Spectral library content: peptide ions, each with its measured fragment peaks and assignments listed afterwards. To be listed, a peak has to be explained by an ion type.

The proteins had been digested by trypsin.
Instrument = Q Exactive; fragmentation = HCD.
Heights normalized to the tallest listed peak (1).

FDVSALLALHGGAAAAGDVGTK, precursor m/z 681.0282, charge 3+
129.102 (1.00) = y1-H2O
120.081 (0.88) = Imm-F
263.103 (0.44) = b2
235.107 (0.28) = a2
404.252 (0.25) = y4
147.113 (0.22) = y1
974.488 (0.18) = y12
305.182 (0.16) = y3
556.276 (0.14) = y13(2+)
130.086 (0.12) = y1-NH3
1111.550 (0.10) = y13
298.212 (0.09) = ALL internal
647.333 (0.09) = y7
576.296 (0.08) = y6
917.465 (0.08) = y11
248.160 (0.07) = y2
789.407 (0.06) = y9
718.374 (0.06) = y8
385.247 (0.05) = SALL internal
Match confidence: secure

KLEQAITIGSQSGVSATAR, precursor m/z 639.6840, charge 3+
748.394 (1.00) = y8
505.272 (0.90) = y5
661.362 (0.78) = y7
175.119 (0.61) = y1
784.454 (0.33) = b7
1020.506 (0.26) = y11
766.446 (0.26) = b7-H2O
604.339 (0.25) = y6
683.412 (0.23) = b6
570.327 (0.22) = b5
418.241 (0.21) = y4
859.422 (0.16) = y9-NH3
347.203 (0.15) = y3
897.540 (0.14) = b8
876.453 (0.13) = y9
329.145 (0.11) = EQA internal
392.732 (0.11) = b7(2+)
Match confidence: secure

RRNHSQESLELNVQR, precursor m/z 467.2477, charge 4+
516.289 (1.00) = y4
619.305 (0.85) = b10(2+)
175.119 (0.84) = y1
489.235 (0.64) = b8-H2O(2+)
498.241 (0.62) = b8(2+)
454.725 (0.59) = b7(2+)
402.246 (0.57) = y3
629.374 (0.45) = y5
499.259 (0.37) = y4-NH3
286.151 (0.35) = y2-NH3
554.782 (0.29) = b9(2+)
390.203 (0.21) = b6(2+)
228.134 (0.18) = LN internal
758.419 (0.18) = y6
741.391 (0.17) = y6-NH3
612.343 (0.16) = y5-NH3
158.092 (0.14) = y1-NH3
547.284 (0.12) = b4-NH3
446.212 (0.12) = b7-NH3(2+)
173.128 (0.12) = SL-CO internal
610.790 (0.11) = b10-NH3(2+)
385.218 (0.10) = y3-NH3
201.123 (0.10) = SL internal
381.692 (0.09) = b6-NH3(2+)
Match confidence: secure